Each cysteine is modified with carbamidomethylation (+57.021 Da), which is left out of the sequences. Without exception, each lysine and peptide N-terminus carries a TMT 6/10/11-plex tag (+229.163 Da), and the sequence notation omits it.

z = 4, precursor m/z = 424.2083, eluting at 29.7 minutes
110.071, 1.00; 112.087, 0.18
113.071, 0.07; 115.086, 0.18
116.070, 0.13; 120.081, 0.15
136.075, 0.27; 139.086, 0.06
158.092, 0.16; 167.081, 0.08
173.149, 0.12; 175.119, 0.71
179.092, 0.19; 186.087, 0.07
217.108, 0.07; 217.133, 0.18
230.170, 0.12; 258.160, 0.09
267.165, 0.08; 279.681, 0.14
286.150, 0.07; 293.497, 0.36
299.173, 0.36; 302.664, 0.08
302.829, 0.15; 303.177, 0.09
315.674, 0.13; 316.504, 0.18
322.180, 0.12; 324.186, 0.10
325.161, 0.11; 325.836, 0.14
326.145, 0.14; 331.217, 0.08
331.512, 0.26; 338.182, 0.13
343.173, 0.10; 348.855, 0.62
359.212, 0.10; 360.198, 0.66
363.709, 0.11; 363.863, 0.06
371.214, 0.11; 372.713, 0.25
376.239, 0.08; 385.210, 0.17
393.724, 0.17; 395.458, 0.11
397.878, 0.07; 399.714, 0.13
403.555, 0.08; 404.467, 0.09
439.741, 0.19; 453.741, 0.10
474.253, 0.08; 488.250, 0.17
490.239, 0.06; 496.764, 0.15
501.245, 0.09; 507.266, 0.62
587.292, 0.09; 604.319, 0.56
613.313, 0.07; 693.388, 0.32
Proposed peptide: ERDRHS(ph)PFGQR, probability 0.99
Modified residues: phosphorylation on S6
Monoisotopic mass: 1692.8049 Da
Cleavages seen: 9 of 10
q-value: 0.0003
From protein: Zinc finger protein 608 (ZNF608, Q9ULD9)
Residues: 1448-1458
Order taken from the database: H5-S6
Ion assignments:
immonium H: 110.07
y1: 175.12
y3: 360.20
y4: 507.27
y5: 604.32
immonium R-NH3: 112.09
b4^2+: 393.72
b4-NH3^2+: 385.21
y1-NH3: 158.09
immonium F: 120.08
b6-H3PO4^2+: 496.76
b3^2+: 315.67
precursor-H3PO4^4+: 399.71
cleaved tag: 230.17
b5-NH3^2+: 453.74
y3-NH3: 343.17
b1: 359.21
y5-NH3: 587.29
y2: 303.18
b2^2+: 258.16
y5^2+: 302.66
a1: 331.22
y2-NH3: 286.15
int. GQ: 186.09
b3-NH3: 613.31
y4-NH3: 490.24

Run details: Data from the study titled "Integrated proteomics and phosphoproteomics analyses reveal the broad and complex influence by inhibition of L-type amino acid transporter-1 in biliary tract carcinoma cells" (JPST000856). Sample origin: Homo sapiens. Sample details: strain: KKU-055; material: biliary tract cancer cells; extract: IMAC phosphopeptide enrichment. Peptides were generated by digestion with trypsin. Mass spectrometer used: Q Exactive.